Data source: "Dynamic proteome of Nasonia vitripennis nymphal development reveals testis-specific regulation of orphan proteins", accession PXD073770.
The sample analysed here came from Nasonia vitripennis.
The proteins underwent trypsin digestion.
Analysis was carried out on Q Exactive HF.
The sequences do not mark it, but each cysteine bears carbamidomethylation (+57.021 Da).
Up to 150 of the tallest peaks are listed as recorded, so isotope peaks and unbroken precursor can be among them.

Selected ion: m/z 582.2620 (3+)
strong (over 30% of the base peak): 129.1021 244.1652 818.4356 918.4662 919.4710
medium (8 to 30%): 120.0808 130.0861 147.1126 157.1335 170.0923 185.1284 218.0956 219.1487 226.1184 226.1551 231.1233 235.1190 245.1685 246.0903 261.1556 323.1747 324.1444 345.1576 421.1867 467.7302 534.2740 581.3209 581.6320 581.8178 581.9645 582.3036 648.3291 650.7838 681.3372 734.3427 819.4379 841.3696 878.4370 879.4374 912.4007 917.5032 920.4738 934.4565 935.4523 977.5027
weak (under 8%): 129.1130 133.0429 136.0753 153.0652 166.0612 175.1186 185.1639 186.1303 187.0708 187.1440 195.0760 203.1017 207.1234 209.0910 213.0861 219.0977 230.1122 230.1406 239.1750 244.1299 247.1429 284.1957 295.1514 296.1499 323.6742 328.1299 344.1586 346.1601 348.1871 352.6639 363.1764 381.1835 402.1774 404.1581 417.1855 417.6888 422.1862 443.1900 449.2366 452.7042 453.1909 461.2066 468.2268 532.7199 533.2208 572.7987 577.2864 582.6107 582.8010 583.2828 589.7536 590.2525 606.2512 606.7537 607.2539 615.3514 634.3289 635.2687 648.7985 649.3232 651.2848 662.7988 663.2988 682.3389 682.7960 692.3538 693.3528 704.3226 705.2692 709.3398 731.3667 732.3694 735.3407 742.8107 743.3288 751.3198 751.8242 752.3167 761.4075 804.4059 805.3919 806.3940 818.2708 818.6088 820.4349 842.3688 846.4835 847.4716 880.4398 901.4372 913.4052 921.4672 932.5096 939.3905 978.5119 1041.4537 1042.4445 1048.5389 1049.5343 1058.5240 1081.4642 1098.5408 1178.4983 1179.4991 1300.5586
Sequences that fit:
1. DKHWHEACFLCNK (0.99)
Molecular formula: C76H109N23O21S2 | Monoisotopic mass: 1743.7610 Da | Precursor mass error: +1.8 ppm | Intensity explained: 21% | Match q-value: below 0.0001 | Measured neutral mass: 1743.764 Da
What each peak is: 147.1126: y1; 261.1556: y2; 421.1867: y3; 534.2740: y4; 681.3372: y5; 841.3696: y6; 912.4007: y7; 1041.4537: y8; 1178.4983: y9; 589.7536: y9^2; 682.7960: y10^2; 751.3198: y11^2; 244.1299: b2; 381.1835: b3; 704.3226: b5; 352.6639: b5^2; 417.1855: b6^2; 452.7042: b7^2; 532.7199: b8^2; 606.2512: b9^2; 662.7988: b10^2; 742.8107: b11^2; 129.1021: y1-H2O; 130.0861: y1-NH3; 404.1581: y3-NH3; 226.1184: b2-H2O; 363.1764: b3-H2O; 344.1586: b5-NH3^2; 120.0808: Imm-F; 133.0429: Imm-C(cam); 417.6888: b6^2 isotope; 422.1862: y3 isotope; 533.2208: b8^2 isotope; 590.2525: y9^2 isotope; 606.7537: b9^2 isotope; 607.2539: b9^2 2nd isotope; 682.3389: y5 isotope; 751.8242: y11^2 isotope; 842.3688: y6 isotope; 913.4052: y7 isotope; 1179.4991: y9 isotope
Another precursor seems to contribute: IAVFSERDPK [z=2] - 185.1284: b2; 244.1652: y2; 284.1957: b3; 731.3667: y6; 878.4370: y7; 918.4662: b8; 977.5027: y8; 1048.5389: y9